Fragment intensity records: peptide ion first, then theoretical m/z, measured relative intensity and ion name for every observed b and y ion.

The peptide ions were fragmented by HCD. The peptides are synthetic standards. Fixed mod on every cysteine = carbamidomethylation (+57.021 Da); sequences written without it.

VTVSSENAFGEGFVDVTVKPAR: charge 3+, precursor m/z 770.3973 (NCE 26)
1521.806|3 [y14]
1374.738|9 [y13]
1325.601|1 [b13]
1317.716|2 [y12]
1188.674|7 [y11]
1131.652|3 [y10]
1105.558|9 [y21++]
1055.034|46 [y20++]
1005.500|100 [y19++]
984.584|8 [y9]
961.984|48 [y18++]
935.447|2 [b9]
918.468|29 [y17++]
885.515|14 [y8]
853.947|43 [y16++]
796.925|27 [y15++]
788.378|5 [b8]
761.407|59 [y14++]
717.341|2 [b7]
687.872|48 [y13++]
671.420|11 [y6]
659.362|7 [y12++]
603.298|2 [b6]
594.840|13 [y11++]
570.372|5 [y5]
566.330|1 [y10++]
492.795|4 [y9++]
474.256|1 [b5]
471.304|14 [y4]
443.261|3 [y8++]
387.224|10 [b4]
385.748|4 [y7++]
343.209|22 [y3]
300.192|3 [b3]
201.123|35 [b2]
175.119|3 [y1]

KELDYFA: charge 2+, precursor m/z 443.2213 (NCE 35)
796.388|12 [b6]
649.319|100 [b5]
486.256|56 [b4]
371.229|31 [b3]
258.145|19 [b2]
237.123|37 [y2]

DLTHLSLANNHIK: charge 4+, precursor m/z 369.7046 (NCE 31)
896.495|24 [y8]
809.463|16 [y7]
696.379|96 [y6]
625.342|100 [y5]
580.309|8 [b5]
573.823|8 [y10++]
511.299|32 [y4]
467.225|8 [b4]
448.751|20 [y8++]
416.567|20 [y11+++]
405.235|20 [y7++]
397.256|32 [y3]
382.884|40 [y10+++]
348.693|44 [y6++]
313.174|16 [y5++]
260.197|40 [y2]
229.118|20 [b2]
147.113|60 [y1]

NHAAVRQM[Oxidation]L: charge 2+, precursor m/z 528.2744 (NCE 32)
804.440|96 [y7]
733.403|52 [y6]
662.365|14 [y5]
649.353|2 [b6]
563.297|11 [y4]
493.252|3 [b5]
471.253|35 [y8++]
462.727|4 [b8++]
407.196|1 [y3]
394.183|7 [b4]
389.209|3 [b7++]
325.180|2 [b6++]
323.146|24 [b3]
279.137|2 [y2]
252.109|100 [b2]

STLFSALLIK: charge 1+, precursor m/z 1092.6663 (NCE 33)
946.561|7 [b9]
833.477|25 [b8]
791.503|15 [y7]
720.393|68 [b7]
644.434|27 [y6]
607.309|100 [b6]
557.402|24 [y5]
536.271|22 [b5]
486.365|54 [y4]
449.239|28 [b4]
373.281|51 [y3]
302.171|36 [b3]
260.197|34 [y2]
189.087|7 [b2]
147.113|28 [y1]

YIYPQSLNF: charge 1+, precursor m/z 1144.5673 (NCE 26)
979.488|3 [b8]
868.420|33 [y7]
865.445|9 [b7]
752.361|7 [b6]
705.357|100 [y6]
665.329|4 [b5]
537.271|2 [b4]
480.245|3 [y4]
440.218|4 [b3]
280.129|4 [y2]
277.155|6 [b2]

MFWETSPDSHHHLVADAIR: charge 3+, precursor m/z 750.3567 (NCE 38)
1467.745|6 [y13]
1255.665|6 [y11]
1168.633|8 [y10]
1031.574|57 [y9]
985.977|1 [y17++]
894.516|100 [y8]
892.937|11 [y16++]
828.416|21 [y15++]
777.892|18 [y14++]
757.457|58 [y7]
734.376|36 [y13++]
685.850|3 [y12++]
644.373|44 [y6]
628.336|18 [y11++]
594.238|4 [b4]
584.820|8 [y10++]
545.304|28 [y5]
516.291|18 [y9++]
474.267|11 [y4]
465.195|8 [b3]
447.761|8 [y8++]
359.240|86 [y3]
288.203|6 [y2]
279.116|22 [b2]
175.119|42 [y1]

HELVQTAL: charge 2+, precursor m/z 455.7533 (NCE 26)
779.405|65 [b7]
708.367|100 [b6]
607.320|95 [b5]
479.261|88 [b4]
380.193|26 [b3]
354.687|47 [b6++]
304.164|49 [b5++]
267.109|19 [b2]
240.134|5 [b4++]
203.139|53 [y2]
132.102|74 [y1]